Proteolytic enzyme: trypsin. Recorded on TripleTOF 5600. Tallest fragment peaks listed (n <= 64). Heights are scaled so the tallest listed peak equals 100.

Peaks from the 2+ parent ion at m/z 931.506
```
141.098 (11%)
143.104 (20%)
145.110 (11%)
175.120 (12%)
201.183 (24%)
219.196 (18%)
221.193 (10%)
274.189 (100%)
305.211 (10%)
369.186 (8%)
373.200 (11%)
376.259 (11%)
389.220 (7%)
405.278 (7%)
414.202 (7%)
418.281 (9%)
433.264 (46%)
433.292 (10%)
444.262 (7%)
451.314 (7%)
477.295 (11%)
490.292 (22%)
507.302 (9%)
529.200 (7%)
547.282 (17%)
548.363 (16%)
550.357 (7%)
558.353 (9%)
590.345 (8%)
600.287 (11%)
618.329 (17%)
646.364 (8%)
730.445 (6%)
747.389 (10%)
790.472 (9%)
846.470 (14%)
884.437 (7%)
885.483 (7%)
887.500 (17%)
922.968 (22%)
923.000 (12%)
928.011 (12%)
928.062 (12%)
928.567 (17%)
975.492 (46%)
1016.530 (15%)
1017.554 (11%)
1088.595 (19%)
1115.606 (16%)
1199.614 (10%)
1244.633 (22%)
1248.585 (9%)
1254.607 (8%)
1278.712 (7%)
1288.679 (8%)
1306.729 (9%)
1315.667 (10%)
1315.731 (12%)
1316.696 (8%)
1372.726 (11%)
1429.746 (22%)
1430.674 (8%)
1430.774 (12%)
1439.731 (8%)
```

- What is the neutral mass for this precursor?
  Neutral mass = 2 × (m/z − 1.00728) = 1860.997 Da.

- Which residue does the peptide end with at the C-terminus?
  Arginine [R].

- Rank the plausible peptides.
  [iTRAQ8plex]-QGQEVELQVGTDVR (prob. 99%)

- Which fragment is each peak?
  y1 (175.12) | y2 (274.19) | whole tag (305.21) | y3 (389.22) | a1 (405.28) | int. GQEV (414.20) | b1 (433.26) | b2 (490.29) | y5 (547.28) | a3 (590.35) | y6 (646.36) | b4 (747.39) | b5 (846.47) | y8 (887.50) | precursor-NH3++ (923.00) | b6 (975.49) | y9 (1016.53) | b7 (1088.60) | y10 (1115.61) | b8-NH3 (1199.61) | y11 (1244.63) | b9 (1315.73) | b10 (1372.73) | y13 (1429.75)

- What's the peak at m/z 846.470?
  The ion b5 accounts for m/z 846.470: the first 5 residues (QGQEV), charge 1+.

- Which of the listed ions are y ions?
  y1, y2, y3, y5, y6, y8, y9, y10, y11 and y13.